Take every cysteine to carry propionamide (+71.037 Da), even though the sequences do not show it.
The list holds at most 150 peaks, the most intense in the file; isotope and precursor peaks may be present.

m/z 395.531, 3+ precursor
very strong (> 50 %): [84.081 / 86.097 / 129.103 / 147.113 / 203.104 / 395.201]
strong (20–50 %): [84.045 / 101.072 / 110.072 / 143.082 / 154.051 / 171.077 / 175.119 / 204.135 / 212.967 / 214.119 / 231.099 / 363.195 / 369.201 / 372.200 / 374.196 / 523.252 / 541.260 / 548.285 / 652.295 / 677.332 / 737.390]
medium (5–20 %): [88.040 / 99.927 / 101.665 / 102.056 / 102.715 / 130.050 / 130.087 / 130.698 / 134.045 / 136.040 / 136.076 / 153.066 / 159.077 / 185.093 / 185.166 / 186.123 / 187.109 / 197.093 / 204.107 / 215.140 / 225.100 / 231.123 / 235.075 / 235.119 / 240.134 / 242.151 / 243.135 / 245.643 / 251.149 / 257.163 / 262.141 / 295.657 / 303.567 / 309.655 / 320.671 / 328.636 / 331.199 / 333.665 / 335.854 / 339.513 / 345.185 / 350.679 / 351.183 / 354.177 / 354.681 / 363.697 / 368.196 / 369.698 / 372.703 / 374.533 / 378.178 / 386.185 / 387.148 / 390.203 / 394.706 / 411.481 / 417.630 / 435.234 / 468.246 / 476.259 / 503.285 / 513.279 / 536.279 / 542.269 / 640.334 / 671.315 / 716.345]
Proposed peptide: SM[+15.9949]VNPHIQKD
Confidence: 0.80
Observed mass: 1183.571 Da
Peak assignments: 84.05 [immonium Q-NH3], 84.08 [immonium K-NH3], 86.10 [immonium L/I], 88.04 [immonium D], 101.07 [immonium Q], 110.07 [immonium H], 134.05 [y1], 171.08 [b2-CH4SO], 235.08 [b2], 243.14 [y4-H2O^2+], 262.14 [y2], 320.67 [y5^2+], 369.20 [y6^2+], 374.20 [parent-CH4SO^3+], 374.53 [parent-CH4SO^3+ isotope], 390.20 [y3], 503.29 [y4], 640.33 [y5], 737.39 [y6]

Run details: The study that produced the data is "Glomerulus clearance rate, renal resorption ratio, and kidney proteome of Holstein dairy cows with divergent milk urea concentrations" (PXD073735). Source organism: Bos taurus. The sample: strain: German Holstein; material: kidney cortex and medulla; medium: total mixed ration, 15% crude protein. Proteins were digested with trypsin. Mass spectrometer: Q Exactive HF.